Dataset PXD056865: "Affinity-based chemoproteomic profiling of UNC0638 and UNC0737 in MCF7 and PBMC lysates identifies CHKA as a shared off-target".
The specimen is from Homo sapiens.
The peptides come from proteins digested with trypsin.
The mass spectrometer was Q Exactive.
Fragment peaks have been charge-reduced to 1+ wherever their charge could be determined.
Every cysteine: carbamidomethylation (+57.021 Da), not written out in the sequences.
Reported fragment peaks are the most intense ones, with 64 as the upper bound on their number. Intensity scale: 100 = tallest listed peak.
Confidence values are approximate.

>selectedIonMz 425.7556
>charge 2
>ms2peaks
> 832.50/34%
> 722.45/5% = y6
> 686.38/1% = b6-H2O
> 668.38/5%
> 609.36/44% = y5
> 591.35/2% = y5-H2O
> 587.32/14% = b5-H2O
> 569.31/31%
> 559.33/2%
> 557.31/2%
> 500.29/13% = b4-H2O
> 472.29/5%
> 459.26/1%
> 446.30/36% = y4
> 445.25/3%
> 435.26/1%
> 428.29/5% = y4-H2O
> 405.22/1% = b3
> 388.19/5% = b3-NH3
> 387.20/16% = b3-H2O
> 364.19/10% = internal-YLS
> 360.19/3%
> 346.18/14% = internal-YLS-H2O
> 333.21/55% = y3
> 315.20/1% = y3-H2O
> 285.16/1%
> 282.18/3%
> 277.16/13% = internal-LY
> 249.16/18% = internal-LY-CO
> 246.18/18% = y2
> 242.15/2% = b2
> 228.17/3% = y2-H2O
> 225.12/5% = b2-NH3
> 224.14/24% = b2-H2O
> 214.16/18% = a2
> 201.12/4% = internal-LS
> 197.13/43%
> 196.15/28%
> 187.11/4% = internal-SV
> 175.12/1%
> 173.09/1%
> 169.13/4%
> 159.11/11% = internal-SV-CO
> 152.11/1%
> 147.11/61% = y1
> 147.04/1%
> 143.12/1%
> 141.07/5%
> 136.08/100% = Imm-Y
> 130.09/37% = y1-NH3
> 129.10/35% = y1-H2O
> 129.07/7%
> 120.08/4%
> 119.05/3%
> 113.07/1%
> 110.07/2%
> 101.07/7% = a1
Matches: {"QLYLSVK": "99%"}
Theoretical neutral mass: 849.4960 Da
Precursor error: +0.8 ppm
Backbone bonds with an ion: 6 of 6
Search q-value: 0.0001
Source protein: Histone-lysine N-methyltransferase EHMT2 (EHMT2, Q96KQ7)
Location: 653-659
Neutral mass: 849.497 Da